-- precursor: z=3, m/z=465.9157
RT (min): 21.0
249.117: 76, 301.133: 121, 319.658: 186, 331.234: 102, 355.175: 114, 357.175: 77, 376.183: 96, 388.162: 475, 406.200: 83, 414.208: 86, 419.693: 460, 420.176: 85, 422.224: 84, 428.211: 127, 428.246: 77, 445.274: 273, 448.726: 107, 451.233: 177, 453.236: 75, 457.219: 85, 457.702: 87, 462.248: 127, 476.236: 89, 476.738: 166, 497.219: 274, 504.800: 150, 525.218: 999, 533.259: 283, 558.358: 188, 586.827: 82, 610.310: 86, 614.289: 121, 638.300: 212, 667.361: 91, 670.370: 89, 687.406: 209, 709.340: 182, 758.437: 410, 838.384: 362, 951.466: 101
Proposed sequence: SHYHLAEINIAK
Conf.: very strong
Molecular formula: C63H98N18O18
Mass error: -3.8 ppm
Intensity explained: 72%
Precursor neutral mass: 1394.725 Da
Fragment matches: b5(2+) (319.658), y3 (331.234), b6(2+) (355.175), internal EIN (357.175), b3 (388.162), b7(2+) (419.693), internal AEIN (428.211), y4-NH3 (428.246), y4 (445.274), b8(2+) (476.236), y9(2+) (504.800), b4 (525.218), b9(2+) (533.259), y5 (558.358), a5 (610.310), b5 (638.300), y6-NH3 (670.370), y6 (687.406), b6 (709.340), y7 (758.437), b7 (838.384), b8 (951.466)

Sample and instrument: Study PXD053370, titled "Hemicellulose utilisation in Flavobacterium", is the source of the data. The material is from Flavobacterium sp. F52. The sample: strain: DSM2064 (UW101); material: whole cells; medium: minimal A medium with xyloglucan. Digestion was done with trypsin. Spectra were acquired on Orbitrap Fusion.